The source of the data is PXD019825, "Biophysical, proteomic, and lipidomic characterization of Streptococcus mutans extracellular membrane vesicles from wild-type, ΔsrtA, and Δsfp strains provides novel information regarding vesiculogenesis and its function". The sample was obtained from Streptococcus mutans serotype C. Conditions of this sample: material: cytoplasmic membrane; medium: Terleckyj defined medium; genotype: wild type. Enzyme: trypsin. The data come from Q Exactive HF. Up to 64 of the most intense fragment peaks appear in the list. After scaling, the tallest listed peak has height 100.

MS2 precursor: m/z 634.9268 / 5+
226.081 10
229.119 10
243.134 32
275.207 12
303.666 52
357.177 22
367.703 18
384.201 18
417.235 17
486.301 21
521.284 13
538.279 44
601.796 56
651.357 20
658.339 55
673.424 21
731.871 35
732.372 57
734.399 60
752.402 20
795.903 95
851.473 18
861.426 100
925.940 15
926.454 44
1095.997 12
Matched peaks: [(243.134, "internal LE"), (357.177, "y6-18^2"), (367.703, "b7-18^2"), (384.201, "b3"), (417.235, "b8-18^2"), (538.279, "b5"), (601.796, "y10^2"), (651.357, "b6"), (658.339, "y11^2"), (731.871, "y12^2"), (732.372, "y12^2 13C"), (734.399, "b7-18"), (752.402, "b7"), (795.903, "y14^2"), (851.473, "b8"), (861.426, "y15^2"), (925.940, "y16^2")]
Potential peptides:
1. HVFPGLTVLENLEMGAFLSNNREENLAR 90%
Formula: C139H220N40O43S | Calculated monoisotopic mass: 3169.5979 Da | Mass error: -0.1 ppm | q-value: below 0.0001 | Taxon: Streptococcus mutans | Measured neutral mass: 3169.598 Da | Residues the ladder does not order: H1-F3, P4-G5, L9-L12, G15-A16, S19-R28